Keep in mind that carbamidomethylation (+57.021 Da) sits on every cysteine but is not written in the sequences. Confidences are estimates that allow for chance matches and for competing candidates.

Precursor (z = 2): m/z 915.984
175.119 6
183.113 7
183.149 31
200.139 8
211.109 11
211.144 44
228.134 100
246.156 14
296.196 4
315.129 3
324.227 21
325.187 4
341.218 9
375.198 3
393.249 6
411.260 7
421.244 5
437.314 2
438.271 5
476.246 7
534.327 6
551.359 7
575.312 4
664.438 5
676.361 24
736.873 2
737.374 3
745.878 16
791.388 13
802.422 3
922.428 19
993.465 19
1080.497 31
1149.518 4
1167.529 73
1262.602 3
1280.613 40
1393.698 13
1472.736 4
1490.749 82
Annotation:
175.119  y1+ +R
246.156  y2+ +A
375.198  y3+ +E
476.246  y4+ +T
575.312  y5+ +V
676.361  y6+ +T
791.388  y7+ +D
922.428  y8+ +M
993.465  y9+ +A
1080.497  y10+ +S
1167.529  y11+ +S
1280.613  y12+ +L
1393.698  y13+ +L
1490.749  y14+ +P
745.878  y14++
802.422  y15++ +I
228.134  b2+ +LN
341.218  b3+ +I
438.271  b4+ +P
551.359  b5+ +L
664.438  b6+ +L
1149.518  y11-H2O+
1262.602  y12-H2O+
1472.736  y14-H2O+
736.873  y14-H2O++
211.109  b2-NH3+
421.244  b4-NH3+
534.327  b5-NH3+
200.139  a2+
183.149  internal IP-CO
211.144  internal IP
324.227  internal IPL
325.187  internal NIP
411.260  internal PLLS
437.314  internal IPLL
737.374  y14-H2O++ 13C
Sequence: LNIPLLSSAMDTVTEAR
Confidence in the match: high
Molecular formula: C78H135N21O27S; Monoisotopic mass: 1829.9557 Da; Cleavages seen: 15 of 16; Source protein: Inosine-5'-monophosphate dehydrogenase (guaB, Q5LRT5); Location: 38-54; Protein's organism: Ruegeria pomeroyi; Observed mass: 1829.953 Da; Residues whose order the peaks leave open: L1-N2

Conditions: The study's record names Alteromonas macleodii and Ruegeria pomeroyi DSS-3. Two copiotrophic marine bacteria, Ruegeria pomeroyi DSS-3 and Alteromonas macleodii MIT1002, were grown in batch culture on glucose, acetate, or both at equal carbon equivalents. Growth, uptake, respiration and gene and protein expression were followed through the growth cycle to understand determinants of bacterial growth and carbon use efficiency. Proteomes of biological triplicates were measured by label-free LC-MS/MS. Experimental condition: strain: DSS-3; material: cells; medium: acetate. Enzyme used for proteolysis: trypsin. The data come from Orbitrap Fusion.